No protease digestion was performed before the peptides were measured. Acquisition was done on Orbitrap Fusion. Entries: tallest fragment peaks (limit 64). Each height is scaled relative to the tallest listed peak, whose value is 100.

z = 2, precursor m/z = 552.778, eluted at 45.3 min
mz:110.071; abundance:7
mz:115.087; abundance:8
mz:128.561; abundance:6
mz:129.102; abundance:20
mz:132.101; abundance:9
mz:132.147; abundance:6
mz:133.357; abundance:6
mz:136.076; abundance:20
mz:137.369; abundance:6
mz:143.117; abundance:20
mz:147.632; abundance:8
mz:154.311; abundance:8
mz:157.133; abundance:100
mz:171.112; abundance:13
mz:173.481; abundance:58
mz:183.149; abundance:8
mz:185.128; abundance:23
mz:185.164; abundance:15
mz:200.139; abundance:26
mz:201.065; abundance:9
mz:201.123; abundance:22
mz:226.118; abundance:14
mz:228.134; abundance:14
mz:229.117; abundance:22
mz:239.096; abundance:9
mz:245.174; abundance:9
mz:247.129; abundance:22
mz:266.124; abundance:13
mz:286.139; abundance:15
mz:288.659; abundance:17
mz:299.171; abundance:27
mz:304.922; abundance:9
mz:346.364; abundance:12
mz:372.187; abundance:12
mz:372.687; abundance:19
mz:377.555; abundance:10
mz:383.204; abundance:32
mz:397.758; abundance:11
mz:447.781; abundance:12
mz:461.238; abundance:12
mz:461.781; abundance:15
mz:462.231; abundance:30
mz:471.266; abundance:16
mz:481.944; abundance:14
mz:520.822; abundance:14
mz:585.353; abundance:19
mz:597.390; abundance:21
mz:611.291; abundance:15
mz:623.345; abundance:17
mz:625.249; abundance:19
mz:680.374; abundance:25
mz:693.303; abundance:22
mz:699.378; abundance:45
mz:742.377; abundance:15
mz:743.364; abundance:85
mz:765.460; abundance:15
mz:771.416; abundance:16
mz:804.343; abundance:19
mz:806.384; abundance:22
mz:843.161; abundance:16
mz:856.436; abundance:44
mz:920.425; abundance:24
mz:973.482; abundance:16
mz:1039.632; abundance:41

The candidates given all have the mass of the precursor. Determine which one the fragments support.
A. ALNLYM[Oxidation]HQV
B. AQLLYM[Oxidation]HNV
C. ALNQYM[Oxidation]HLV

The answer is A, ALNLYM[Oxidation]HQV. Matched b and y fragment ions: 6 for A, 0 for B and 4 for C.

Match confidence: very strong
Peak identities:
110.07,imm(H)
136.08,imm(Y)
157.13,a2+
185.13,b2+
228.13,y2-H2O+
229.12,y2-NH3+
299.17,b3+
383.20,y3+
693.30,y5+
806.38,y6+
920.43,y7+